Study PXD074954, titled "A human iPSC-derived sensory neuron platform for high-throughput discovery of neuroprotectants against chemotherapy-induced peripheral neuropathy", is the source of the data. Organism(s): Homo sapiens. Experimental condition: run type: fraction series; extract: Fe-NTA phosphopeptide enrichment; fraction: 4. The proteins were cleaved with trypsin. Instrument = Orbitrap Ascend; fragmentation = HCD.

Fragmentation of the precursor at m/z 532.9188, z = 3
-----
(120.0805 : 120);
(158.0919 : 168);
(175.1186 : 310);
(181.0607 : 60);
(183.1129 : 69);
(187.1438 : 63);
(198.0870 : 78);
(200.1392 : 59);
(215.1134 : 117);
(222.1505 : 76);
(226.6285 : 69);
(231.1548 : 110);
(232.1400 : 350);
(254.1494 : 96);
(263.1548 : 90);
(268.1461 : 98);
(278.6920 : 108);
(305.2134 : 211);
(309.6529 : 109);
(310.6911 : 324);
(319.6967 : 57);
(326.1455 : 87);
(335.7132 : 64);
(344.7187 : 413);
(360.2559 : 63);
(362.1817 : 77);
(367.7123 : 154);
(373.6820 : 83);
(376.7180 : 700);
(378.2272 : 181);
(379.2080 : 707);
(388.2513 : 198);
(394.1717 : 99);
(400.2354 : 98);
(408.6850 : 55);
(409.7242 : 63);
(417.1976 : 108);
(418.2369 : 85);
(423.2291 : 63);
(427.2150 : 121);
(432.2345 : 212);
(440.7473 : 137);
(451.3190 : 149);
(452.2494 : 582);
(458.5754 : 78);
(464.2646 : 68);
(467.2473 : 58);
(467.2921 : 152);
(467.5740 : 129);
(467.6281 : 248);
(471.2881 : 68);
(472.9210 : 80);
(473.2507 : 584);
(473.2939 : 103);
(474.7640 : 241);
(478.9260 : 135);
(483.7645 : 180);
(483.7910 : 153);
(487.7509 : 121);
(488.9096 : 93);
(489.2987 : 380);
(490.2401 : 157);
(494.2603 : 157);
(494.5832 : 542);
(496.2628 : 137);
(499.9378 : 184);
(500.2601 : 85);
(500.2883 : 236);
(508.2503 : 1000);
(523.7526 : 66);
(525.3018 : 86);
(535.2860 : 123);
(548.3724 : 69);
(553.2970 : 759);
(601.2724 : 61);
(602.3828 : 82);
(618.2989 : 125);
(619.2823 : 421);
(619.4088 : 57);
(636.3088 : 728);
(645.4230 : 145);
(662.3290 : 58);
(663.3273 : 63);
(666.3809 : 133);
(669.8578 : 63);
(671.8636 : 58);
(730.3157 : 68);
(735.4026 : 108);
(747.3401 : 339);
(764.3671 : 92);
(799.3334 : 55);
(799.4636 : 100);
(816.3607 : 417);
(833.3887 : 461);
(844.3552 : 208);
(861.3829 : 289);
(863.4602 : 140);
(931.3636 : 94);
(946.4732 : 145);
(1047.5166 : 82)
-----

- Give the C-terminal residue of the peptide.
  Arginine [R].

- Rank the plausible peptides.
  (+304.21)-M(+15.99)TIS(+79.97)QQEFGR (99%)

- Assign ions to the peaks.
  120.08 (imm(F)), 158.09 (y1-NH3), 175.12 (y1), 215.11 (y2-NH3), 232.14 (y2), 305.21 (intact tag), 309.65 (y5-H2O(2+)), 362.18 (y3-NH3), 373.68 (y6-H2O(2+)), 379.21 (y3), 417.20 (y7-H3PO4(2+)), 452.25 (b1), 489.30 (b2-CH4SO), 490.24 (y4-H2O), 500.26 (precursor-H3PO4(3+)), 508.25 (y4), 525.30 (a2), 535.29 (b2-H2O), 553.30 (b2), 602.38 (b3-CH4SO), 618.30 (y5-H2O), 619.28 (y5-NH3), 636.31 (y5), 666.38 (b3), 735.40 (b4-H3PO4), 747.34 (y6-NH3), 764.37 (y6), 863.46 (b5-H3PO4), 931.36 (y7), 946.47 (y8-H3PO4), 1047.52 (y9-H3PO4)

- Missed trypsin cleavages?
  It has none.